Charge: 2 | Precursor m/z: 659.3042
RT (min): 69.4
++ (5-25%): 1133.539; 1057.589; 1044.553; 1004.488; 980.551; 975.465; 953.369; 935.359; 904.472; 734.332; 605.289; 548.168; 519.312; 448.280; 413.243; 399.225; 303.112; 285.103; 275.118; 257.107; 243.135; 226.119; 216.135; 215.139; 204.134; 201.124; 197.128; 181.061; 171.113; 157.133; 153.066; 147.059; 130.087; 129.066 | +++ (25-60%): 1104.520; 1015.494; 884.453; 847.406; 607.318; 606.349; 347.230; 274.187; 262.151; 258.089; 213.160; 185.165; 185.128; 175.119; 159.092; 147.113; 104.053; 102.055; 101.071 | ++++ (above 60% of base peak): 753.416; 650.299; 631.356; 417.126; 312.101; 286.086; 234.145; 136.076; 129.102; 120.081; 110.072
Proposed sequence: QC(+71.04)MMFSATLSK (75%)
Precursor neutral mass: 1316.594 Da
Matched peaks: 129.102 (y1-H2O), 753.416 (y7), 120.081 (F immonium), 417.126 (b3-NH3), 650.299 (p-H2O++), 286.086 (b2-NH3), 234.145 (y2), 1015.494 (y9), 884.453 (y8), 606.349 (y6), 101.071 (a1), 147.113 (y1), 104.053 (M immonium), 347.230 (y3), 130.087 (y1-NH3), 303.112 (b2), 953.369 (b8-H2O), 448.280 (y4), 275.118 (a2), 215.139 (int. TL), 216.135 (y2-H2O), 201.124 (int. LS), 519.312 (y5), 197.128 (int. TL-H2O), 548.168 (b4-NH3), 285.103 (b2-H2O)

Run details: The sample was obtained from Homo sapiens. Recorded for this sample: material: cells; extract: anti-Flag immunoprecipitation. Peptides were produced with trypsin as the protease. Mass spectrometer Q Exactive HF, fragmentation HCD.